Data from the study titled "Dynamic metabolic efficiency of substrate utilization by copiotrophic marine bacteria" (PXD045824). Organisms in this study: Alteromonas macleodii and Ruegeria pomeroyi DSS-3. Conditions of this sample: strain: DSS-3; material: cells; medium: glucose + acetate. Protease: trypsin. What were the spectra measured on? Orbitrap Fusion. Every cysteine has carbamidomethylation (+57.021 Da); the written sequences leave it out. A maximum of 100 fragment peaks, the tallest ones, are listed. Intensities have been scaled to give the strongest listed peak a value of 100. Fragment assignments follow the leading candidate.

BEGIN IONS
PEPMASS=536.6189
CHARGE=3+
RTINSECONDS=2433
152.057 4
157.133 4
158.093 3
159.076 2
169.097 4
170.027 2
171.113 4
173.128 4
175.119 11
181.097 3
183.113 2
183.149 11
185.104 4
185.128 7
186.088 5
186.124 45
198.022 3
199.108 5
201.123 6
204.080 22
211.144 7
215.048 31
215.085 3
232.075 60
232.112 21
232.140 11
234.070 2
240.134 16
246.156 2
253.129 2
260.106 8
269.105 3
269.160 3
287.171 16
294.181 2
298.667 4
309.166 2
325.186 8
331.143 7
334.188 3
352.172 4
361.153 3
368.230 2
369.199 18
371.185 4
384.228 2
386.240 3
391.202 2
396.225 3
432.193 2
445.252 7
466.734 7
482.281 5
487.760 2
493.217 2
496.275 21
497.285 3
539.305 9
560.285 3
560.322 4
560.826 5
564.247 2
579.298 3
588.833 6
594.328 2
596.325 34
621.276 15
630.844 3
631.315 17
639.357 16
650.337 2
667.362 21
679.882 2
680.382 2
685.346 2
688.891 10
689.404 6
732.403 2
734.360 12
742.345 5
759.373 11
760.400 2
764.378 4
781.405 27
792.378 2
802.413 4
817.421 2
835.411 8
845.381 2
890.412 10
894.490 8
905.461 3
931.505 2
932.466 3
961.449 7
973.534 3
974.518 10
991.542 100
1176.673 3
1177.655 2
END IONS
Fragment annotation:
y1 175.119
y2 232.140
y3 369.199
y3^2 185.104
y4 482.281
y5 539.305
y6 596.325
y6^2 298.667
y7 667.362
y7^2 334.188
y8 781.405
y9 894.490
y10 991.542
y10^2 496.275
y11^2 560.322
y12^2 588.833
y13^2 639.357
y14^2 688.891
b2 232.075
b3 331.143
b4 432.193
y1-17 158.093
y3-17 352.172
y6-17 579.298
y7-17 650.337
y8-17 764.378
y10-17 974.518
y10-17^2 487.760
y13-17^2 630.844
y14-18^2 679.882
y14-17^2 680.382
y15-17^2 760.400
a2 204.080
TG internal 159.076
GI internal 171.113
VT-28 internal 173.128
VT-18 internal 183.113
PL-28 internal 183.149
NA internal 186.088
GK internal 186.124
VT internal 201.123
PL internal 211.144
CV-28 internal 232.112
CV internal 260.106
TGK-18 internal 269.160
TGK internal 287.171
PLN internal 325.186
CVT internal 361.153
VTGK internal 386.240
PLNA internal 396.225
y11^2+i 560.826
Likeliest peptide: ACVTGKPLNAGGIHGR, 99%
Elemental formula: C67H114N24O20S
Calculated monoisotopic mass: 1606.8362 Da
Error: -0.8 ppm
Cleavages seen: 14 of 15
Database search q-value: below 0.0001
From protein: Glutamate dehydrogenase (SPO1743, Q5LSM4)
Observed mass: 1606.835 Da